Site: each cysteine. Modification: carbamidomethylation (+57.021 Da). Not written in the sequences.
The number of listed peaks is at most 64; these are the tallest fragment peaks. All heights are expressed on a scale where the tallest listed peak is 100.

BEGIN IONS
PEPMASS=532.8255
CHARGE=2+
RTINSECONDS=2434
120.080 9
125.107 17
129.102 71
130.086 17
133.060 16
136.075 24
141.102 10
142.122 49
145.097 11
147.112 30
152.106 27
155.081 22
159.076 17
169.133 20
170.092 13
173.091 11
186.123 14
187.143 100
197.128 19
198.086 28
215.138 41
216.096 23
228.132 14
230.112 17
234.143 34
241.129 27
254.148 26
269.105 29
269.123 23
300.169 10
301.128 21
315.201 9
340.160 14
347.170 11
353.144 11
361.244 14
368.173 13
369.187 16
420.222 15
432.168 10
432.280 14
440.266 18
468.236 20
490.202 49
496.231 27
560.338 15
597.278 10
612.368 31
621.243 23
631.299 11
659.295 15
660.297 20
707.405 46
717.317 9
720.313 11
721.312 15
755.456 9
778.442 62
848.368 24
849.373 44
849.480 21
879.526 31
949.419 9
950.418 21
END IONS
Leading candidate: GKPGIPTGPIK (confidence 40%)
Precursor neutral mass: 1063.636 Da
Assigned peaks: 147.112 [y1], 612.368 [y6], 879.526 [y9], 440.266 [y9^2], 186.123 [b2], 129.102 [y1-H2O], 130.086 [y1-NH3]

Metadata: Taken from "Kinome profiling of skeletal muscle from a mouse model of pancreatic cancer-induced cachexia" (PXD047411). The sample under study is from Mus musculus. Recorded for this sample: strain: C57BL/6J; material: quadriceps muscle; extract: multiplexed kinase inhibitor bead enrichment. Cleaved with trypsin. These are HCD spectra acquired on Q Exactive HF.